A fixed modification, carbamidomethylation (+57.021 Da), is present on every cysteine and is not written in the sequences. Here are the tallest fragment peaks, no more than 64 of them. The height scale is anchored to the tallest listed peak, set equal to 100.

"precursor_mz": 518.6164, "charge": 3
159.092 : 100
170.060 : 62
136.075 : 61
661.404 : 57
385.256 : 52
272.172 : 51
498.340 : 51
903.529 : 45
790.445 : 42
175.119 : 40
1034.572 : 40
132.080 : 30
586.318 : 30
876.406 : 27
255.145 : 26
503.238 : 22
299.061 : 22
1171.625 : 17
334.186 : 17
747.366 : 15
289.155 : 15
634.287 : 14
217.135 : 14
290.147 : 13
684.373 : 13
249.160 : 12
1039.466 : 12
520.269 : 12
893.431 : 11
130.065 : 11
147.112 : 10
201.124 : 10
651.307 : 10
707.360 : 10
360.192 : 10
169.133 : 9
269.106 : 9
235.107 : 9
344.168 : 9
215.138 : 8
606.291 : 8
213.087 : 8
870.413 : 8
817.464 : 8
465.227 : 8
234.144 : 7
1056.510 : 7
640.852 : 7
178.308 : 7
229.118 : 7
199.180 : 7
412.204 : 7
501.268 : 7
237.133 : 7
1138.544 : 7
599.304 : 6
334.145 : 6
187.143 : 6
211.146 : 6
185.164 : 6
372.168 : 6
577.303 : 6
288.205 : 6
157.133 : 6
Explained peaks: y1 at 175.119, y2 at 272.172, y3 at 385.256, y4 at 498.340, y5 at 661.404, y6 at 790.445, y7 at 903.529, y8 at 1034.572, y9 at 1171.625, y9(2+) at 586.318, y11(2+) at 684.373, b4 at 520.269, b5 at 651.307, b7 at 893.431, y2-NH3 at 255.145, internal LP at 211.146, internal VH at 237.133, internal HM at 269.106, internal PVH at 334.186, internal PVHM at 465.227, immonium Y at 136.075, immonium W at 159.092
Interpretation: WPVHMLEYILPR
Probability: 99%
Other candidates: none
Elemental formula: C75H112N18O16S
Calculated monoisotopic mass: 1552.8224 Da
Cleavages seen: 10 of 11
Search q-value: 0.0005
Measured neutral mass: 1552.827 Da
Order taken from the database: P2-V3

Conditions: Recorded for this sample: organism: Meandrina meandrites; material: coral nubbin (tissue with skeleton). Proteins were proteolysed with trypsin. These spectra were measured on Orbitrap Fusion Lumos.